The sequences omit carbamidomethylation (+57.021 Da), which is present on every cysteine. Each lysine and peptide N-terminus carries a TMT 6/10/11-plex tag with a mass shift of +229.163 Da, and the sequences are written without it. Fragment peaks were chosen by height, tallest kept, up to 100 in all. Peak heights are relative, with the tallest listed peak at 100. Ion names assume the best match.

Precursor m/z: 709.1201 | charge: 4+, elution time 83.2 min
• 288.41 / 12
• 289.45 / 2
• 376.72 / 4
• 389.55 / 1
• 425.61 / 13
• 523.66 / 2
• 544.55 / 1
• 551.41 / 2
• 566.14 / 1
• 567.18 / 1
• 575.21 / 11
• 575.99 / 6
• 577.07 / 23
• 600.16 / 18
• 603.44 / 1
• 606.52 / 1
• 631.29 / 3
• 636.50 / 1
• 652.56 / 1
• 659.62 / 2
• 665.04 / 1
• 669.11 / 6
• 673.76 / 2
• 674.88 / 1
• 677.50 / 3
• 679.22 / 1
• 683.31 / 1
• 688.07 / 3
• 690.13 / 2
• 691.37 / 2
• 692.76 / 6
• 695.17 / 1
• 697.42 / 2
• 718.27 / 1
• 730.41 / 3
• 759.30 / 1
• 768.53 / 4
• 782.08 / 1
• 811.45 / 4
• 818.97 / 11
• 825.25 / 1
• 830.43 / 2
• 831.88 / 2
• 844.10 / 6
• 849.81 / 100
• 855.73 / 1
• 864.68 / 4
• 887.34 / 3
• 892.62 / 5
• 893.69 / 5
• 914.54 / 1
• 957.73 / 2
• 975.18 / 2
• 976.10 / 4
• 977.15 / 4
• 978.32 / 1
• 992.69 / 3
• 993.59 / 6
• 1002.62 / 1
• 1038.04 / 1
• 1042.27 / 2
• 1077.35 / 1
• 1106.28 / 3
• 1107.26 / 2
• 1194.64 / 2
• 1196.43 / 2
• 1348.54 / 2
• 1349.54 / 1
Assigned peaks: y2 +LR 288.41; y7 830.43; b5 2+ 425.61; b8 2+ +AYD 600.16; b11 2+ +GKD 864.68; b11 3+ 577.07; a6 892.62; b18 3+ or b5 849.81
What it could be: {"GYRQDAYDGKDYIALNEDLR": 0.98}
Mods: only the fixed ones
Chemical formula: C119[13C]8H195N31[15N]2O40
Precursor mass error: +2.3 ppm
Share of listed intensity explained: 53%
Backbone bonds with an ion: 5 of 19
Protein's organism: Homo sapiens
Measured neutral mass: 2832.451 Da
Order not shown by the fragments: G1-D5, A6-D8, G9-D11, Y12-I13, A14-D18, L19-R20

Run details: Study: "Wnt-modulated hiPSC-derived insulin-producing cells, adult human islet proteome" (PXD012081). Sample organism: Homo sapiens. Enzymatic digestion was performed using trypsin. Data were collected with CID fragmentation on Orbitrap Fusion. Fragment tolerance: 0.5 m/z.